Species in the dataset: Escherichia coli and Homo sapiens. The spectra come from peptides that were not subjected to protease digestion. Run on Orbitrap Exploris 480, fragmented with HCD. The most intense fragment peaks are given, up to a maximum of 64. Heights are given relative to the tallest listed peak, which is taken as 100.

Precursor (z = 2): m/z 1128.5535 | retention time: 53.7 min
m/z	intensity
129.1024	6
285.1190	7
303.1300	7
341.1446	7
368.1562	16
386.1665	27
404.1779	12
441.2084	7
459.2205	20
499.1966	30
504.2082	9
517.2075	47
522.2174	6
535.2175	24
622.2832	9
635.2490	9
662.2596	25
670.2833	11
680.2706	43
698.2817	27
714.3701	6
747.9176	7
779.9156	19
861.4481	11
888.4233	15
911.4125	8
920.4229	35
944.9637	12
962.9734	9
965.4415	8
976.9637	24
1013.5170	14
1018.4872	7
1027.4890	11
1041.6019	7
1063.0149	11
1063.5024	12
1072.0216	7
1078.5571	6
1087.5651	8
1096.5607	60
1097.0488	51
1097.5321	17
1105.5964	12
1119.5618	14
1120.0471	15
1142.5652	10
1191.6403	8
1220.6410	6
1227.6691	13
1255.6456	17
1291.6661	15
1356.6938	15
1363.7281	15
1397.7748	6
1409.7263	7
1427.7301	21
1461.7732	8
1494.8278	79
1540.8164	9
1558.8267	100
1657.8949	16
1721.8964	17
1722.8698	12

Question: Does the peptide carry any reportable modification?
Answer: Yes. Present: oxidation on M14.

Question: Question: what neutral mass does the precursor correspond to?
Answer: Neutral mass = 2 × (m/z − 1.00728) = 2255.092 Da.

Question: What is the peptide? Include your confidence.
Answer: {"SGGTTMYPGIADRM[Oxidation]QKEITAL": "confident"}

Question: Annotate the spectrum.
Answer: y9 = 1105.5964; y10 = 1220.6410; y11 = 1291.6661; y13 = 1461.7732; y14 = 1558.8267; y14(2+) = 779.9156; y15 = 1721.8964; y15(2+) = 861.4481; b4 = 303.1300; b5 = 404.1779; b6 = 535.2175; b7 = 698.2817; b10 = 965.4415; b17(2+) = 920.4229; b18(2+) = 976.9637; b19(2+) = 1027.4890; b20(2+) = 1063.0149; y9-CH4SO = 1041.6019; y11-CH4SO = 1227.6691; y13-CH4SO = 1397.7748; y14-CH4SO = 1494.8278; y14-H2O = 1540.8164; y14-CH4SO(2+) = 747.9176; y15-CH4SO = 1657.8949; b4-H2O = 285.1190; b5-H2O = 386.1665; b6-H2O = 517.2075; b7-H2O = 680.2706; b17-H2O(2+) = 911.4125; b19-H2O(2+) = 1018.4872; a7 = 670.2833; precursor-CH4SO(2+) = 1096.5607; precursor-NH3(2+) = 1120.0471

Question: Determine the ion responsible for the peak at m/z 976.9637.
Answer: The identity of the m/z 976.9637 peak is b18(2+): the first 18 residues (SGGTTMYPGIADRMQKEI), charge 2+.

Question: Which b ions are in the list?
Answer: b4, b5, b6, b7, b10, b17, b18, b19 and b20.

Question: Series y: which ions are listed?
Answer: y9, y10, y11, y13, y14 and y15.

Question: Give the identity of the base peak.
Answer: The identity of the m/z 1558.8267 peak is y14: the last 14 residues (PGIADRMQKEITAL), charge 1+.